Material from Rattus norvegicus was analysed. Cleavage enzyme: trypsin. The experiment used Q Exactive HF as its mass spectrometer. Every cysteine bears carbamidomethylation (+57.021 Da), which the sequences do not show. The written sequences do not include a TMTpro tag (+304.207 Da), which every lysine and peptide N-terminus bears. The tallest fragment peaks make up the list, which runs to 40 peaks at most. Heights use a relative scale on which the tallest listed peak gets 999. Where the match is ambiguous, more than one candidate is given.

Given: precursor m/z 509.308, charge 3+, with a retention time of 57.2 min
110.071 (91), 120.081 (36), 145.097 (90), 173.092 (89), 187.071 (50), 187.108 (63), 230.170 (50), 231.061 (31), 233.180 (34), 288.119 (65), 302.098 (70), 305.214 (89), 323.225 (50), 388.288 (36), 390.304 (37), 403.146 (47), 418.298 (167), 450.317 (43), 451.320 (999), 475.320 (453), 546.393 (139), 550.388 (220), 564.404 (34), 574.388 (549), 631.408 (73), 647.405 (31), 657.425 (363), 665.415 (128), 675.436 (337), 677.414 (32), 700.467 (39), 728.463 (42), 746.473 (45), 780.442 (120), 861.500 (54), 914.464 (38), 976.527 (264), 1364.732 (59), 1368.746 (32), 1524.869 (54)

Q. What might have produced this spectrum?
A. LGVTADDVK [secure, 99%]

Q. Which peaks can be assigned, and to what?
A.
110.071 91 ?
120.081 36 ?
145.097 90 int(TA-CO)
173.092 89 int(TA)
187.071 50 int(AD)
187.108 63 ?
230.170 50 ?
231.061 31 int(DD)
233.180 34 ?
288.119 65 int(TAD)
302.098 70 int(ADD)
305.214 89 tag ion
323.225 50 ?
388.288 36 ?
390.304 37 a1
403.146 47 int(TADD)
418.298 167 b1
450.317 43 ?
451.320 999 y1
475.320 453 b2
546.393 139 a3
550.388 220 y2
564.404 34 ?
574.388 549 b3
631.408 73 ?
647.405 31 y3-H2O
657.425 363 b4-H2O
665.415 128 y3
675.436 337 b4
677.414 32 ?
700.467 39 ?
728.463 42 b5-H2O
746.473 45 b5
780.442 120 y4
861.500 54 b6
914.464 38 ?
976.527 264 b7
1364.732 59 ?
1368.746 32 ?
1524.869 54 ?

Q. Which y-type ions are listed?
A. y1, y2, y3 and y4.

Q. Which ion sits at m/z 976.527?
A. The signal at m/z 976.527 corresponds to b7, namely the first 7 residues (LGVTADD), charge 1+.